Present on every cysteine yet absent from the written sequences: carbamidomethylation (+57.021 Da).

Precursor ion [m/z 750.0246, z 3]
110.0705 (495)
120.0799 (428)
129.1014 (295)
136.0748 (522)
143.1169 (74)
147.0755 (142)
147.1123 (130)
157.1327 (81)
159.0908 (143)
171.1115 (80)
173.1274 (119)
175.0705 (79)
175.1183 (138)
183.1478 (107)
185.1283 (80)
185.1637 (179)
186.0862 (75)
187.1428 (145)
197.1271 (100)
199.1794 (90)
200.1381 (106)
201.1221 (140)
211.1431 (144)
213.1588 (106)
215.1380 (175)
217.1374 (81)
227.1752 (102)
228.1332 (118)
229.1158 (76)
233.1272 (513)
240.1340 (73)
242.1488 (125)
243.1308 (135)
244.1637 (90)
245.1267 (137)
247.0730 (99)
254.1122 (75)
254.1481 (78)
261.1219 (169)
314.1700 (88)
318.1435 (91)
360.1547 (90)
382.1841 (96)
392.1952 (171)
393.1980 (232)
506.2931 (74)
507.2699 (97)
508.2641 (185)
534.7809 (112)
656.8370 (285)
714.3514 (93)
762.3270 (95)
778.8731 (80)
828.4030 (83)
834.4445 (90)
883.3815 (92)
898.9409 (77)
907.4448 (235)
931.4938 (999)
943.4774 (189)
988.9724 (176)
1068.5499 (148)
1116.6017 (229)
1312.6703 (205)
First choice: SSPYGTVEDPFHPAELAFGAR (prob. 0.99)
Mods: none; Calculated mass: 2247.0596 Da; Precursor error: -3.4 ppm; Bond coverage: 11 of 20; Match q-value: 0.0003; Order not shown by the fragments: G5-T6, P10-F11, A14-A20
Peak assignments:
110.0705 → imm. H
120.0799 → imm. F
136.0748 → imm. Y
147.0755 → a2
157.1327 → internal-LA-CO
173.1274 → internal-TV-CO
175.0705 → b2
175.1183 → y1
185.1283 → internal-LA
201.1221 → internal-TV
215.1380 → internal-EL-CO
229.1158 → internal-VE
233.1272 → internal-PY-CO
243.1308 → internal-EL
245.1267 → internal-PF
254.1122 → b3-H2O
261.1219 → internal-PY
314.1700 → internal-AEL
318.1435 → internal-PYG
360.1547 → internal-DPF
382.1841 → internal-PFH
534.7809 → y10++
656.8370 → y12++
714.3514 → y13++
778.8731 → y14++
828.4030 → y15++
834.4445 → y8
907.4448 → y17++
931.4938 → y9
988.9724 → y18++
1068.5499 → y10
1312.6703 → y12

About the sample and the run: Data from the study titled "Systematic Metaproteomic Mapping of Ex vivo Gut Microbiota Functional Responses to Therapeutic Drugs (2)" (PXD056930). Recorded for this sample: organism: human gut metagenome; material: feces (ex vivo cultured gut microbiota). The peptides come from proteins digested with trypsin. Mass spectrometer: Orbitrap Exploris 480. Fragmentation method: HCD.